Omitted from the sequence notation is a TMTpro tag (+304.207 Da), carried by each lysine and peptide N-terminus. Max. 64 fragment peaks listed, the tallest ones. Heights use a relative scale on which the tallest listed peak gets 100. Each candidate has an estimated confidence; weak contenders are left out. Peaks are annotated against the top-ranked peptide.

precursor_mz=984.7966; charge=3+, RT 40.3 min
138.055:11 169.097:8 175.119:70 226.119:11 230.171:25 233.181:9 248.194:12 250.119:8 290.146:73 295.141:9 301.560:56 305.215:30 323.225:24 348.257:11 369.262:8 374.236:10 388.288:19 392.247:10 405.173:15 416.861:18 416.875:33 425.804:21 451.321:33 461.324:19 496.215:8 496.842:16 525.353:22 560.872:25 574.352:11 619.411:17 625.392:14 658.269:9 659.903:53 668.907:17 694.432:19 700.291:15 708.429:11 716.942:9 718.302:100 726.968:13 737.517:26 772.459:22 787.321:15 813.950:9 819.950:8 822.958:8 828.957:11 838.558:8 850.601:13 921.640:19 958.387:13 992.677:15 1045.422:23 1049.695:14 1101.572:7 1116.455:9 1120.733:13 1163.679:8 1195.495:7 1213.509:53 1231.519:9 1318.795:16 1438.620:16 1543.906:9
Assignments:
y1 +R	175.119
y2 +D	290.146
y3 +D	405.173
y6 +PSE	718.302
b1 +K	737.517
b1(2+)	369.262
b2 +L	850.601
b2(2+)	425.804
b3 +A	921.640
b3(2+)	461.324
b4 +A	992.677
b4(2+)	496.842
b5 +G	1049.695
b5(2+)	525.353
b6 +A	1120.733
b6(2+)	560.872
b7(2+) +E	625.392
y6-H2O	700.291
y7-H3PO4	787.321
y9-H3PO4	958.387
y10-H3PO4	1045.422
y11-H3PO4	1116.455
y12-H3PO4	1213.509
y14-H3PO4	1438.620
b8-H3PO4	1318.795
b8-H3PO4(2+)	659.903
b9-H3PO4(2+)	708.429
b10-H3PO4	1543.906
b10-H3PO4(2+)	772.459
internal PA	169.097
internal PQ	226.119
cleaved tag	305.215
First choice: KLAAGAES(ph)PQPASGNS(ph)PSEDDR
Confidence: very strong, 98%
Could also be: n/a
Molecular formula: C104[13C]14H194N30[15N]4O49P2
Calculated monoisotopic mass: 2951.3560 Da
Bond coverage: 11 of 21
From protein: Protein kinase C epsilon type (Prkce, P16054)
Protein positions: 322-343
Protein's organism: Mus musculus
Precursor neutral mass: 2951.368 Da
Residues the ladder does not order: S8-S16, P17-E19

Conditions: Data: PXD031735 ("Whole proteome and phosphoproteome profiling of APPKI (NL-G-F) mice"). The sample was prepared from Mus musculus. The sample: material: brain. Digestion: trypsin. MS instrument: Q Exactive HF | fragmentation: HCD.